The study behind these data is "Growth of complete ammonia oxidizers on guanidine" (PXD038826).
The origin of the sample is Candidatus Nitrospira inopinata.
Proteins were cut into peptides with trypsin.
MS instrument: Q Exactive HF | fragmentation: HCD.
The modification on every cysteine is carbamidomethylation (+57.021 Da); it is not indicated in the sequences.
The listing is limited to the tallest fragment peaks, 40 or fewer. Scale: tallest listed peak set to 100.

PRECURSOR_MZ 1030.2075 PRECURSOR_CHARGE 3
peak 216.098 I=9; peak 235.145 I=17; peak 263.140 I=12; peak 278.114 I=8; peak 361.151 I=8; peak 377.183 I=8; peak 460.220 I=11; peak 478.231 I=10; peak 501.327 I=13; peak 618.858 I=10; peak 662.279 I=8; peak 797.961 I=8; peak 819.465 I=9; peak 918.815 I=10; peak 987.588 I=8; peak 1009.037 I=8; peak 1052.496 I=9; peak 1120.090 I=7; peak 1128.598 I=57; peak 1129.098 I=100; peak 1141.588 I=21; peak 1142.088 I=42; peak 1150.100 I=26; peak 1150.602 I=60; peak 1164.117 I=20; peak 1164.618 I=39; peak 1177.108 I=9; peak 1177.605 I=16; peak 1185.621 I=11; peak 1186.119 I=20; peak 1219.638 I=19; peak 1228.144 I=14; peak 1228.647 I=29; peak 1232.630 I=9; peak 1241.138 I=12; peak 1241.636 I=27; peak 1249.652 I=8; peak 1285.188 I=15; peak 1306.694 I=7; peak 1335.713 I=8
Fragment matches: no assignments
Assignment: unassigned
Precursor neutral mass: 3087.601 Da